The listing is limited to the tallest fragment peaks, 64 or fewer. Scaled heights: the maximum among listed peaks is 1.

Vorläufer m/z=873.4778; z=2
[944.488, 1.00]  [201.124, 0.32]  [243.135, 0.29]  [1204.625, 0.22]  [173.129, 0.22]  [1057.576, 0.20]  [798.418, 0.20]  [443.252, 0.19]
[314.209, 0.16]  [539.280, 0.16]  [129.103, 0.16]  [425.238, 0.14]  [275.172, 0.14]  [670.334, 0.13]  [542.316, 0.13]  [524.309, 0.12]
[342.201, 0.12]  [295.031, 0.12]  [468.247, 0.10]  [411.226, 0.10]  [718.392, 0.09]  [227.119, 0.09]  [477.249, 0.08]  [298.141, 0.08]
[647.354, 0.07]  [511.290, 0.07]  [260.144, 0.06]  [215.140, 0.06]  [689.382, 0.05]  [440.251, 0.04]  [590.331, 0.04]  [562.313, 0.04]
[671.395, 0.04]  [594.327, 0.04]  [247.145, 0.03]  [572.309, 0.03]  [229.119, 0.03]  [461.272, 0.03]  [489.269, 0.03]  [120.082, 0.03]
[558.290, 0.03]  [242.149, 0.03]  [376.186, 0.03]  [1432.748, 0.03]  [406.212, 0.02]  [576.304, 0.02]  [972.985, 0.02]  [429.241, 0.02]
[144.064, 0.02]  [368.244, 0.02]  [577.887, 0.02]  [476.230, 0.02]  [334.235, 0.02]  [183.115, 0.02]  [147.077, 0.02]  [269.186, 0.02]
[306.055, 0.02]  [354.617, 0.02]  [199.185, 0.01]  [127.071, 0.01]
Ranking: {"SILEVFIPEAGLAMKQ": 0.99}
PTMs: none
Precursor mass error: -1.3 ppm
Explained intensity: 78%
Precursor neutral mass: 1744.941 Da
Residues whose order the peaks leave open: S1-I2, P8-E9
Fragment ions: 944.488 -> y9; 201.124 -> b2; 243.135 -> LE internal; 1204.625 -> y11; 173.129 -> a2; 1057.576 -> y10; 443.252 -> b4; 314.209 -> b3; 539.280 -> PEAGLA internal; 425.238 -> b4-18; 275.172 -> y2; 542.316 -> b5; 524.309 -> b5-18; 342.201 -> LEV internal; 468.247 -> PEAGL internal; 411.226 -> IPEA internal; 718.392 -> y7; 477.249 -> y4; 298.141 -> PEA internal; 647.354 -> y6; 260.144 -> MK internal; 215.140 -> LE-28 internal; 689.382 -> b6; 590.331 -> y5; 247.145 -> VF internal; 229.119 -> EV internal; 489.269 -> LEVF internal; 120.082 -> imm. F; 242.149 -> AGL internal; 376.186 -> EVF internal; 1432.748 -> y13; 406.212 -> y3; 183.115 -> b2-18; 147.077 -> y1

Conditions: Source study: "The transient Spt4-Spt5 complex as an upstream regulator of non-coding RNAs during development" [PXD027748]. Derived from Paramecium tetraurelia. Experimental condition: material: whole-cell extract; time: beginning of sexual cycle (meiosis); medium: WGP medium, then starved; extract: anti-FLAG immunoprecipitate. Protease for the digest: trypsin. Instrument | Q Exactive.